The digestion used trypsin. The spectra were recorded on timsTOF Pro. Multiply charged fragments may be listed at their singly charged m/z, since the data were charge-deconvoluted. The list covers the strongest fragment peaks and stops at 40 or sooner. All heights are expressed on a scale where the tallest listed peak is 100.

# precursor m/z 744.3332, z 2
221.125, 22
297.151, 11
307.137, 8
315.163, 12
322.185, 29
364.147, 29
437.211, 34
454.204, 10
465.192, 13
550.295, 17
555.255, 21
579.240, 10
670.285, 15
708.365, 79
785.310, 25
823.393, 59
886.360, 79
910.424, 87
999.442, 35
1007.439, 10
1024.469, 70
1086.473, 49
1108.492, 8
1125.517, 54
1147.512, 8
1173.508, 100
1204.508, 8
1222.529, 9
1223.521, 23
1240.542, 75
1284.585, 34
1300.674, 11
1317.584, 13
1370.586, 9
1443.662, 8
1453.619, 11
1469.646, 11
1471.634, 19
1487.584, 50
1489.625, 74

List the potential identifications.
#1 NSISSLTDDTFC[+57.0215]K, probability 0.99

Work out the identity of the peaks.
297.151 b3-H2O, 315.163 b3, 364.147 int. DTF, 454.204 y3, 555.255 y4, 670.285 y5, 785.310 y6, 886.360 y7, 999.442 y8, 1086.473 y9, 1173.508 y10

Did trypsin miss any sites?
No site was missed.

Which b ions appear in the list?
b3.

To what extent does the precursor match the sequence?
The computed m/z is 744.3378; the error is therefore -6.1 ppm.

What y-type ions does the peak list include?
y3, y4, y5, y6, y7, y8, y9 and y10.